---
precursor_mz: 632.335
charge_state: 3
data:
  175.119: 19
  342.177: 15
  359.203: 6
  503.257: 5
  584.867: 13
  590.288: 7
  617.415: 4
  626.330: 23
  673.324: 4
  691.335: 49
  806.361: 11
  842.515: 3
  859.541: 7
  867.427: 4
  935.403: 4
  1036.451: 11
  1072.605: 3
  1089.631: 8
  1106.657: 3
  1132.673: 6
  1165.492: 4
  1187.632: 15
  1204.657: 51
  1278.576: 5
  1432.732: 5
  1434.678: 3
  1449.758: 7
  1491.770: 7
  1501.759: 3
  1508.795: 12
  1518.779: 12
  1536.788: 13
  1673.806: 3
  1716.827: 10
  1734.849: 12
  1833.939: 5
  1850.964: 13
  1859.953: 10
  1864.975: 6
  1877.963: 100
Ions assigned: 175.119 -> y1; 342.177 -> y3-NH3; 359.203 -> y3; 503.257 -> y5; 590.288 -> y6; 617.415 -> b2; 626.330 -> p-H2O+++; 673.324 -> y7-H2O; 691.335 -> y7; 806.361 -> y8; 842.515 -> b4-NH3; 859.541 -> b4; 935.403 -> y9; 1036.451 -> y10; 1072.605 -> b6-NH3; 1089.631 -> b6; 1165.492 -> y11; 1187.632 -> b7-NH3; 1204.657 -> b7; 1278.576 -> y12; 1432.732 -> b10-NH3; 1434.678 -> y13; 1449.758 -> b10; 1508.795 -> a11; 1518.779 -> b11-H2O; 1536.788 -> b11
ID: (+304.21)-RRLETEDTSGSPSR
ID confidence: 0.99
Mods: a TMTpro tag on the N-terminus
Elemental formula: C70[13C]7H132N24[15N]2O29
Backbone bonds with an ion: 12 of 13
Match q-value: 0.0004
Protein's organism: Mus musculus
Measured neutral mass: 1893.983 Da
Order taken from the database: P12-S13

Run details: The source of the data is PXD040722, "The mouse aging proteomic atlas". Sampled organism(s): Mus musculus. Conditions of this sample: strain: C57BL/6J; genotype: wild type; mixed in run: ages 6, 15, 24 and 30 months. Digestion of the proteins employed trypsin. These spectra were measured on Orbitrap Fusion Lumos.